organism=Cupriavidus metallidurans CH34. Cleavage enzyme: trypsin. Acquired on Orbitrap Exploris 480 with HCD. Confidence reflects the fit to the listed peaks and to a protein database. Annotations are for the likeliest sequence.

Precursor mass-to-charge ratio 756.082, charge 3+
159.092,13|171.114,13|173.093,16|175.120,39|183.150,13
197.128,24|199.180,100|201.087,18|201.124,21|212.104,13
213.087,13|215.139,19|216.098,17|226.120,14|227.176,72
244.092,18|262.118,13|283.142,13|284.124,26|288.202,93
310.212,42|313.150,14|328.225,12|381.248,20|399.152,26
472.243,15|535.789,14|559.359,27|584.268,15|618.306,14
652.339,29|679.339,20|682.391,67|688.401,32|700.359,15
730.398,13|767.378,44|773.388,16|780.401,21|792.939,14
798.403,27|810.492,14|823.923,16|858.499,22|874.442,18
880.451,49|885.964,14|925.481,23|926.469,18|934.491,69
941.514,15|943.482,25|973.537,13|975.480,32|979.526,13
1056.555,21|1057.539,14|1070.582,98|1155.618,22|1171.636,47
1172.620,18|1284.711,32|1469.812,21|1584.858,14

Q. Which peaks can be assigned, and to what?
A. [(199.180, "a2"), (1070.582, "y10"), (227.176, "b2"), (934.491, "y18++"), (1171.636, "y11"), (310.212, "b3-H2O"), (175.120, "y1"), (688.401, "y6"), (1284.711, "y12"), (559.359, "y5"), (284.124, "internal PGE"), (399.152, "internal PGEN[Deamidated]"), (197.128, "internal LT-H2O"), (925.481, "y18-H2O++"), (858.499, "y8"), (201.124, "internal VT"), (1469.812, "y14"), (381.248, "b4-H2O"), (215.139, "internal LT"), (201.087, "internal EA"), (173.093, "internal TA"), (584.268, "internal PGEN[Deamidated]GK"), (226.120, "internal APG"), (885.964, "y17++"), (535.789, "y10++"), (792.939, "y15++"), (1584.858, "y15"), (171.114, "internal AV"), (213.087, "internal PD"), (973.537, "y9"), (328.225, "b3")]

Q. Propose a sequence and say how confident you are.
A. LLTAPGEN[Deamidated]GKLTPDAVEALVTR
Posterior probability: 0.95